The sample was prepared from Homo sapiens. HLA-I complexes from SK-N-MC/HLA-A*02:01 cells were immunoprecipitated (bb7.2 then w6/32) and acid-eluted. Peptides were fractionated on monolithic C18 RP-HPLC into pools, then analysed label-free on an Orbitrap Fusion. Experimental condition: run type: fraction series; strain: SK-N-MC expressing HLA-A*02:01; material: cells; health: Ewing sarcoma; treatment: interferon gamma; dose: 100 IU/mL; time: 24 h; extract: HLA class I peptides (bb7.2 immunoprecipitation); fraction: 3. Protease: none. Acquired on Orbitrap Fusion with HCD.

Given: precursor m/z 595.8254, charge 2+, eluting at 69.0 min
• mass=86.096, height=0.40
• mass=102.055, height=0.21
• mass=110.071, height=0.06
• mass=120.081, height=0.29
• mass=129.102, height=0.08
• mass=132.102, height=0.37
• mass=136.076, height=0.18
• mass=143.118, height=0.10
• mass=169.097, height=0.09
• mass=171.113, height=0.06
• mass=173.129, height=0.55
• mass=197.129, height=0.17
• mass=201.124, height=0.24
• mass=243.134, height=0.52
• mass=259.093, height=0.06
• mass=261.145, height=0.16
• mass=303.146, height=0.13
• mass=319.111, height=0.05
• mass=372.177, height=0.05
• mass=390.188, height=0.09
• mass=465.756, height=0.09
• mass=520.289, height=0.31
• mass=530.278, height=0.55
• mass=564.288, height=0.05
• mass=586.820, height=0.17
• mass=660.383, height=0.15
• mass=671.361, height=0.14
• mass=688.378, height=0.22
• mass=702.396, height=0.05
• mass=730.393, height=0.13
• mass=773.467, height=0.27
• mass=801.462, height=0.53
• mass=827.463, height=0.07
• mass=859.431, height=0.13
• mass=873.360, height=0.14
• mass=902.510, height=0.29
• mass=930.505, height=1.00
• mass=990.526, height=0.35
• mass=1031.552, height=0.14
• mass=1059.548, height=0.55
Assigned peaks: 132.102 y1+ | 261.145 y2+ | 390.188 y3+ | 671.361 y6+ | 827.463 y7+ | 990.526 y8+ | 201.124 b2+ | 520.289 b4+ | 688.378 b6+ | 801.462 b7+ | 930.505 b8+ | 465.756 b8++ | 1059.548 b9+ | 530.278 b9++ | 243.134 y2-H2O+ | 372.177 y3-H2O+ | 173.129 a2+ | 660.383 a6+ | 773.467 a7+ | 902.510 a8+ | 1031.552 a9+ | 586.820 precursor-H2O++ | 169.097 internal-PA | 259.093 internal-EE | 86.096 immonium L/I | 102.055 immonium E | 136.076 immonium Y
Assignment: SLYRPALEEL, near certain, 99%
PTMs: none | Molecular formula: C54H87N13O17 | Calculated monoisotopic mass: 1189.6343 Da | Precursor mass error: +1.6 ppm | Share of listed intensity explained: 84% | Cleavages seen: 7 of 9 | Protein's organism: Homo sapiens | Order taken from the database: S1-L2, P5-A6